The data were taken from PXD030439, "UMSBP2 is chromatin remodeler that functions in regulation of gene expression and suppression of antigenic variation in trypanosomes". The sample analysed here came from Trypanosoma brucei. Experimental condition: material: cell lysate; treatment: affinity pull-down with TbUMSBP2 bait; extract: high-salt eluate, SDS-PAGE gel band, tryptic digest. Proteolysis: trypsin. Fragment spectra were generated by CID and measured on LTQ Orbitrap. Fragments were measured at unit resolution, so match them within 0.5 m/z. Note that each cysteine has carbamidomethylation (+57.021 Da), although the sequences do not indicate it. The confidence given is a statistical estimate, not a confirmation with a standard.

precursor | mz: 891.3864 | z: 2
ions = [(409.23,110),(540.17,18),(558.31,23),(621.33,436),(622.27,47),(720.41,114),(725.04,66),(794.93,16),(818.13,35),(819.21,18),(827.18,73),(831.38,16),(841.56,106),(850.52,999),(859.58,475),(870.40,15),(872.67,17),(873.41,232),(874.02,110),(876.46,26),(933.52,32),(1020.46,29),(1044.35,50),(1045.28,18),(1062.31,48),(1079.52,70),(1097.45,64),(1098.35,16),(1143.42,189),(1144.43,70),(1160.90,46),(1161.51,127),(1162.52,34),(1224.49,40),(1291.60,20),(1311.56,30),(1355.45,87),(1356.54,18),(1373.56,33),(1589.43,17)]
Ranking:
1. EGM[Oxidation]HSGM[Oxidation]SGGVVPDSFR - 0.99
Precursor mass error: +4.1 ppm
Cleavages seen: 10 of 16
Protein match: Cytosolic nonspecific dipeptidase, putative (Tb10.389.1480, Q389B7)
Position in protein: 223-239
Measured neutral mass: 1780.758 Da
Marked peaks: y3 (409.23), b5-H2O (540.17), b5 (558.31), y5 (621.33), y5 isotope (622.27), y6 (720.41), y14²⁺ (725.04), y16²⁺ (827.18), b8-H2O (831.38), y8 (876.46), y9 (933.52), y10 (1020.46), b11-H2O (1044.35), b11-H2O isotope (1045.28), b11 (1062.31), b12-H2O (1143.42), b12-H2O isotope (1144.43), b12 (1161.51), b12 isotope (1162.52), y12 (1224.49), y13 (1311.56), b14-H2O (1355.45), b14 (1373.56)